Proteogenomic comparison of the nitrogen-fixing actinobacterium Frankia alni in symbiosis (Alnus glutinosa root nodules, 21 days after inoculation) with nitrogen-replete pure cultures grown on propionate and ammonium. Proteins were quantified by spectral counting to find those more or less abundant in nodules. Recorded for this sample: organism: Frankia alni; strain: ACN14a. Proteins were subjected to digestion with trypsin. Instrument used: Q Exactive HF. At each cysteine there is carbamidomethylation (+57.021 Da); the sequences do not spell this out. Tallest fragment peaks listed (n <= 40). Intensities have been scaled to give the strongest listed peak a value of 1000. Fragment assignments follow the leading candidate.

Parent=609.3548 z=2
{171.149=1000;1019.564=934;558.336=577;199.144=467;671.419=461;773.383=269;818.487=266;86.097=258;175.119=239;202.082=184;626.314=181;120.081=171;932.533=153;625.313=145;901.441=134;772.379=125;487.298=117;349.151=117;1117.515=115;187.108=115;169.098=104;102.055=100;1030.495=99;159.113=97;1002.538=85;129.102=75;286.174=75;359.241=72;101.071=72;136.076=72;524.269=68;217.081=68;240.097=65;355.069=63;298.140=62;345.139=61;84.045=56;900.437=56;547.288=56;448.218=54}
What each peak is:
175.119 → y1 +R
359.241 → y3 +AL
487.298 → y4 +Q
558.336 → y5 +A
671.419 → y6 +I
818.487 → y7 +F
932.533 → y8 +N
1019.564 → y9 +S
199.144 → b2 +VV
286.174 → b3 +S
547.288 → b5 +NF
1002.538 → y9-NH3
171.149 → a2
202.082 → internal-SN
349.151 → internal-SNF
448.218 → internal-VSNF
84.045 → Imm-Q-NH3
86.097 → Imm-L/I
101.071 → Imm-Q
120.081 → Imm-F
Shortlist: {"VVSNFIAQALR": "uncertain", "VVSNFIAQAIR": "uncertain"}
I/L variants: identical fragment masses.
Precursor neutral mass: 1216.695 Da
Further peaks fit a co-eluting peptide: VSEQFTAMFR, 2+, precursor 608.29. Ions: b2 187.108, y4 524.269, y5 625.313, y6 772.379, y7 900.437